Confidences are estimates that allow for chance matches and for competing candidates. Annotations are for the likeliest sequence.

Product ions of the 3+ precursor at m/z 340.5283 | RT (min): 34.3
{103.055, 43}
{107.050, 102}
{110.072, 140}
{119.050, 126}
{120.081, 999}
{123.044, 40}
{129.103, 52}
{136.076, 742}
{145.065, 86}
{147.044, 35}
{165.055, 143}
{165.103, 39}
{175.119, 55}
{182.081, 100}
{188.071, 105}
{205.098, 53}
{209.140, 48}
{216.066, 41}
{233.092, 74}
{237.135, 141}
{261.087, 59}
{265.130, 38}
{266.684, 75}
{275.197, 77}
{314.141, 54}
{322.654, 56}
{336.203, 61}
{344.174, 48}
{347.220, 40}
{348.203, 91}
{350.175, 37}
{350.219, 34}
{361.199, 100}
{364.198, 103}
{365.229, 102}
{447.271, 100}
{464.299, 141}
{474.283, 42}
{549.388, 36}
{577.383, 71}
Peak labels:
110.072 → imm(H)
120.081 → imm(F)
136.076 → imm(Y)
182.081 → y1
209.140 → int VH-CO
237.135 → int VH
336.203 → int VHV
347.220 → b3-H2O
348.203 → b3-NH3
350.219 → int HVI
365.229 → b3
447.271 → b4-NH3
464.299 → b4
549.388 → a5
577.383 → b5
Leading candidate: KVHVIFNY
ID confidence: high, 99%
Modifications: none
Calculated mass: 1018.5600 Da
Share of listed intensity explained: 63%
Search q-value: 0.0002
Measured neutral mass: 1018.563 Da

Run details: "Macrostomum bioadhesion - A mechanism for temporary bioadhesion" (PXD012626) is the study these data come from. Organism(s): Macrostomum lignano. Experimental condition: strain: DV1; material: tail tissue; extract: deglycosylated. Proteolysis: Lys-N. For these measurements the instrument was Q Exactive and fragmentation was done by HCD.